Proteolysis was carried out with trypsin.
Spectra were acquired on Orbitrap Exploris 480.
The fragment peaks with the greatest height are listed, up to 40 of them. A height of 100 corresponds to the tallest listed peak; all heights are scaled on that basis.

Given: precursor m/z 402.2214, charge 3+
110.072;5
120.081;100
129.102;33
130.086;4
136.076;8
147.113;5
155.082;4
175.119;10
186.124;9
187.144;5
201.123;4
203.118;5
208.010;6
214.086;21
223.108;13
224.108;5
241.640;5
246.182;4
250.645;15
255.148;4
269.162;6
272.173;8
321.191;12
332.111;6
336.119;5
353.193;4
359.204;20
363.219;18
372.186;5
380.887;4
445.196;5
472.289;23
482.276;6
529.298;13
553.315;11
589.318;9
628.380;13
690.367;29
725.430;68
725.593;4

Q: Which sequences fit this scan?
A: FM(ox)GKPGVLSPR
Certainty: very high, 99%

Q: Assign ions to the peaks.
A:
175.119	y1
272.173	y2
359.204	y3
472.289	y4
628.380	y6
725.430	y7
363.219	y7²⁺
529.298	y10²⁺
255.148	y2-NH3
380.887	precursor-CH4SO³⁺
155.082	int PG
186.124	int GK
201.123	int LS
120.081	imm F

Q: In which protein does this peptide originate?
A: Holocytochrome-c synthase (CYC3, P06182), residues 159 to 169.

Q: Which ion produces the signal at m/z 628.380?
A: The peak at m/z 628.380 is y6: the last 6 residues (GVLSPR), charge 1+.